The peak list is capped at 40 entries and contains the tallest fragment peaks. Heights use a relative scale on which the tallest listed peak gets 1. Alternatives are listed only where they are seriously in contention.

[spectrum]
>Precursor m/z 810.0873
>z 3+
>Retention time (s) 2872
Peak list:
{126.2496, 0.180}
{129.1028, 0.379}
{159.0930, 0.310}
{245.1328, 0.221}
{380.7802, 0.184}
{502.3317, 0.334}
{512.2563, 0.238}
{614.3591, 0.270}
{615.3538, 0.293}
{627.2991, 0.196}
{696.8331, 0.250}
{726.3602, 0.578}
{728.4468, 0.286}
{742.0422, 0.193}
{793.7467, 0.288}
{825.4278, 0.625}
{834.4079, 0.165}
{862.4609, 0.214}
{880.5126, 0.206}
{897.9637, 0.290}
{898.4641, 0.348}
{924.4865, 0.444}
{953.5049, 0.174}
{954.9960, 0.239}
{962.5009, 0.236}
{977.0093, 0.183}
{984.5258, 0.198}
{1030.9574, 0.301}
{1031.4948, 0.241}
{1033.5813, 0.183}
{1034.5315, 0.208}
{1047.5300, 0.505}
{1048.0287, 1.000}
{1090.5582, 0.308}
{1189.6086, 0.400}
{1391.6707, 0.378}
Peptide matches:
  SRFEDLITAGWDLVVVDEAHR [strong, 90%]
Modified residues: none
Formula: C108H166N30O34
Precursor error: +9.0 ppm
Matched intensity: 32%
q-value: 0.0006
Order taken from the database: S1-E4, D5-T8, A9-G10, W11-D12, E18-R21
Annotated peaks:
- y7+, 825.43
- y6+, 726.36
- y8+, 924.49
- b12+, 1391.67
- W immonium, 159.09
- b10+, 1090.56
- y17++, 955.00
- y4+, 512.26
- b8+, 962.50
- y5+, 627.30

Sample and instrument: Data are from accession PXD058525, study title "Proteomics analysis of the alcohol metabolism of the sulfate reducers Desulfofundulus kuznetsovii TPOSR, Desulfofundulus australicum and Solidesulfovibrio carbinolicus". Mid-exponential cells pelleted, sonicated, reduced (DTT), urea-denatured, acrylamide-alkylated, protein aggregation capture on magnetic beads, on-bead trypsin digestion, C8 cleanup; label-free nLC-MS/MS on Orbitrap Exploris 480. Recorded for this sample: material: cells; genotype: wild type; treatment: electron donor: ethanol; dose: 20 mM; medium: sulfate basal medium with cobalt and vitamin B12; time: mid-exponential phase. The proteins underwent trypsin digestion. Instrument used: Orbitrap Exploris 480. Fragmentation used: HCD.